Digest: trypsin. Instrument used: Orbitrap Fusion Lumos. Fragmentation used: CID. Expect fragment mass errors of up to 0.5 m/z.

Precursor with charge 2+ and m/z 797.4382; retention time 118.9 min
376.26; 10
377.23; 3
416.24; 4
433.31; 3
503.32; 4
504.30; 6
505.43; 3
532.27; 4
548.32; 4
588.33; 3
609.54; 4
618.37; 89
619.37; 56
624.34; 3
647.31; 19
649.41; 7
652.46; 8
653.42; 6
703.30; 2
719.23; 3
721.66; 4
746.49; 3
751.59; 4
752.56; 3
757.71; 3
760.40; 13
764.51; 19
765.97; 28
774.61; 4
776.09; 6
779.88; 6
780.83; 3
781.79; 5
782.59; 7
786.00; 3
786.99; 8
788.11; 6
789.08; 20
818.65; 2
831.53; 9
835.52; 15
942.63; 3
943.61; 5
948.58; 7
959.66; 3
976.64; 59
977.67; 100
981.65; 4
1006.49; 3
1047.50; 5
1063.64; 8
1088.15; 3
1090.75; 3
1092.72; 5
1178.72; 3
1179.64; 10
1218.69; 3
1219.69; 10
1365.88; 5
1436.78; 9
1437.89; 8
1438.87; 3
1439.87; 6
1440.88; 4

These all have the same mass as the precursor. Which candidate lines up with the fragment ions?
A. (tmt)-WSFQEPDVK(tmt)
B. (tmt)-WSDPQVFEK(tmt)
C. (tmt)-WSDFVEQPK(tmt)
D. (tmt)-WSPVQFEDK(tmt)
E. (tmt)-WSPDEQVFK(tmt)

The peptide is (tmt)-WSDPQVFEK(tmt) (B). Counting the matched b and y ions gives 5 for A, 11 for B, 7 for C, 5 for D and 5 for E.

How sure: 98%
Peak annotations:
y(1)+: 376.26
y(3)+: 652.46
y(4)+: 751.59
y(6)+: 976.64
y(8)+: 1178.72
b(1)+: 416.24
b(2)+: 503.32
b(3)+: 618.37
b(6)+: 942.63
b(8)+: 1218.69
y(6)-NH3+: 959.66
y(1)+ isotope: 377.23